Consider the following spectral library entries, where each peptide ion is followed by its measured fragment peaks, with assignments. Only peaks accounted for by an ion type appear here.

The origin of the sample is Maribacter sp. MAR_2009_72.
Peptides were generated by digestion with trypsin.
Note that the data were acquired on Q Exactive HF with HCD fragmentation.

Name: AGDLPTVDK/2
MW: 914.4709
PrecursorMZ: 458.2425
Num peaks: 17
70.066 285 imm(P)
72.081 157 imm(V)
84.081 202 imm(K-NH3)
86.097 999 imm(L/I)
101.071 121 a2
129.066 234 b2
129.102 502 y1-H2O
147.113 169 y1
183.149 168 internal-LP-CO
211.143 150 internal-LP
244.092 559 b3
262.140 94 y2
312.190 183 internal-LPT
361.207 79 y3
413.203 74 internal-PTVD
462.259 66 y4
559.305 443 y5
Estimated confidence: 99%